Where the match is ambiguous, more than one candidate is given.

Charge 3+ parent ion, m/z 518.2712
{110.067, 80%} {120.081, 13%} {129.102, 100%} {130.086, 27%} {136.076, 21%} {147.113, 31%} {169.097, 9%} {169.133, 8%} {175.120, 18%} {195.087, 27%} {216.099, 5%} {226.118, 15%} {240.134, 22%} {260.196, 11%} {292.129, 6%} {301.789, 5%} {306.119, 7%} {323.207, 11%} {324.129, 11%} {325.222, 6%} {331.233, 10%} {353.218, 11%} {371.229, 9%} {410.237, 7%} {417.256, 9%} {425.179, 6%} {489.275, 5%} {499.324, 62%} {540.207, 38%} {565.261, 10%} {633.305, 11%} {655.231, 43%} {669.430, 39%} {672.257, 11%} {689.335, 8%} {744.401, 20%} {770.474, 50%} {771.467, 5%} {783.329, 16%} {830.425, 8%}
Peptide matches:
1) HGETDDKTGLPAALK, 99%
Mods: none; Theoretical neutral mass: 1551.7893 Da; Matched intensity: 64%; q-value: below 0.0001; Source protein: TPR repeat-containing protein (SMACR_07281, A0A8S8ZLY3); Residues: 311-325; Organism: Sordaria macrospora
Peak annotations: {"y1-H2O": 129.10, "y1-NH3": 130.09, "y1": 147.11, "internal-PA": 169.10, "b2": 195.09, "internal-PAA": 240.13, "y2": 260.20, "b3-H2O": 306.12, "b3": 324.13, "y3": 331.23, "internal-LPAA": 353.22, "b4": 425.18, "y5": 499.32, "b5": 540.21, "b6": 655.23, "y7": 669.43, "y8": 770.47, "b7": 783.33}

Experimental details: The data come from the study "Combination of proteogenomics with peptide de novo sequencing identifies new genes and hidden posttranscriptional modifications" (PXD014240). The sample comes from Sordaria macrospora. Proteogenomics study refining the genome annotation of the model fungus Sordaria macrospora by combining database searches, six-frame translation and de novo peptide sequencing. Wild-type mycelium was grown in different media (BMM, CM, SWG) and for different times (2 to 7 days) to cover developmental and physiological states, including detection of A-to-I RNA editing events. Sample conditions: strain: R19027 (wild type); genotype: wild type; genome: PRJNA391581; material: mycelium; time: 7 days; medium: BMM liquid medium; method: trypsin digestion, pH 8. Digestion protease: trypsin.